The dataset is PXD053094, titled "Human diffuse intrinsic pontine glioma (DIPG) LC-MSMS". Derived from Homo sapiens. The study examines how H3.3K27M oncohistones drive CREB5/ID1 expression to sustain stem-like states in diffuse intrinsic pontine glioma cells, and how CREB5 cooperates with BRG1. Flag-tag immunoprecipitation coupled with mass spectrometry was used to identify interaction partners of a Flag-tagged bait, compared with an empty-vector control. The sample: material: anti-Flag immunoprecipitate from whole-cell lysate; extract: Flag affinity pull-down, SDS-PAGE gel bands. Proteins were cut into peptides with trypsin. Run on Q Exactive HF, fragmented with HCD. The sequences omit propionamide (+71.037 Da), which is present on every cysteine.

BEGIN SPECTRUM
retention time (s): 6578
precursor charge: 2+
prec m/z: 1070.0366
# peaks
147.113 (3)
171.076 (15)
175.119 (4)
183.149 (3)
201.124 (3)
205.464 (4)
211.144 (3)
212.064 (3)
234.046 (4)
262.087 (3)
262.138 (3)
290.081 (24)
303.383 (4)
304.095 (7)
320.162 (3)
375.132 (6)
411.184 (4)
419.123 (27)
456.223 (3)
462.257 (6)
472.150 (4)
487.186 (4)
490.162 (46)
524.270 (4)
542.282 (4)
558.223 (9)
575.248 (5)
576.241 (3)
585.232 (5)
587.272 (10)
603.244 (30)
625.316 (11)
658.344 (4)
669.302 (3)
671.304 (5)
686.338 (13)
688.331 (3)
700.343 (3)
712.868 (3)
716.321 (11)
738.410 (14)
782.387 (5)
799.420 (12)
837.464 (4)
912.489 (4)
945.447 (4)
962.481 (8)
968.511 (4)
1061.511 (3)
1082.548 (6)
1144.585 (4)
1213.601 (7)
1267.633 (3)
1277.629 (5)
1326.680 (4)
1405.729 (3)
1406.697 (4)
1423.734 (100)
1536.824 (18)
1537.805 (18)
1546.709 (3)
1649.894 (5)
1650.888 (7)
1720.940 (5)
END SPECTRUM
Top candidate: [Carbamyl]-DMEALLPLMNMVIYSIDK [0.85]; something else [0.15]
Modifications: carbamylation on the N-terminus | Molecular formula: C94H155N21O29S3 | Theoretical neutral mass: 2138.0462 Da | Precursor error: +5.8 ppm | Share of listed intensity explained: 69% | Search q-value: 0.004 | Species: Homo sapiens | Residues whose order the peaks leave open: D1-M2, S15-I16
Peaks accounted for: 147.113: y1, 183.149: int. LP-CO, 201.124: int. SI, 211.144: int. LP, 262.087: a2, 262.138: y2, 290.081: b2, 419.123: b3, 462.257: y4, 472.150: b4-H2O, 490.162: b4, 575.248: a5, 585.232: b5-H2O, 603.244: b5, 625.316: y5, 686.338: int. PLMNMV, 688.331: a6, 716.321: b6, 738.410: y6, 837.464: y7, 968.511: y8, 1061.511: prec-NH3^2+, 1082.548: y9, 1213.601: y10, 1326.680: y11, 1405.729: y12-H2O, 1406.697: y12-NH3, 1423.734: y12, 1536.824: y13, 1649.894: y14, 1650.888: y14 isotope, 1720.940: y15